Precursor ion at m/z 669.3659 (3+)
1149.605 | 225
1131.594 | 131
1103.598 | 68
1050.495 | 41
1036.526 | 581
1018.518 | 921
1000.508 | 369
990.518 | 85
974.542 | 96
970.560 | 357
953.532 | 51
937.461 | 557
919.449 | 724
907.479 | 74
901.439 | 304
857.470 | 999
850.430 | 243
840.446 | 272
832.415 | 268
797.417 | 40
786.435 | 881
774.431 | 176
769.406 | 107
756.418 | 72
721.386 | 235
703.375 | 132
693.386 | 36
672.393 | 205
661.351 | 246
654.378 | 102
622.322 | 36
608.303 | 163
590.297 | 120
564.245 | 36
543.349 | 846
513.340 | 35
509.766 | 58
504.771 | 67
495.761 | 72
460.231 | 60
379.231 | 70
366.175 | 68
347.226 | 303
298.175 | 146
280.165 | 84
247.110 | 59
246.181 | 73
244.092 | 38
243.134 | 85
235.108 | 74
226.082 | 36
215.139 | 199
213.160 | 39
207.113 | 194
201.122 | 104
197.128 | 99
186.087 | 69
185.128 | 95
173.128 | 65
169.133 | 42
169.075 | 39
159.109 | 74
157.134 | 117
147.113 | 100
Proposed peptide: ELLDHLESVLANEPVTVK [firm]
Mass error: +1.3 ppm; Order taken from the database: E1-L2, L3-H5, P14-V15
Marked peaks:
y1	147.113
internal LA-CO	157.134
internal PV-CO	169.133
internal VT-CO	173.128
internal LA	185.128
internal AN	186.087
internal PV	197.128
internal VT	201.122
internal VL	213.160
a2	215.139
internal NE-H2O	226.082
b2	243.134
internal NE	244.092
y2	246.181
internal PVT-H2O	280.165
internal PVT	298.175
y3	347.226
internal LDH	366.175
b8-H2O++	460.231
b9-H2O++	509.766
y5	543.349
b5-H2O	590.297
b5	608.303
y6-H2O	654.378
y6	672.393
b6-H2O	703.375
b6	721.386
y7-NH3	769.406
y7	786.435
b7-H2O	832.415
y8-NH3	840.446
b7	850.430
y8	857.470
b8-H2O	919.449
b8	937.461
y9-NH3	953.532
y9	970.560
b9-H2O	1018.518
b9	1036.526
b10-H2O	1131.594
b10	1149.605

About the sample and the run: The material is from Arabidopsis thaliana. Protein digestion was performed with trypsin.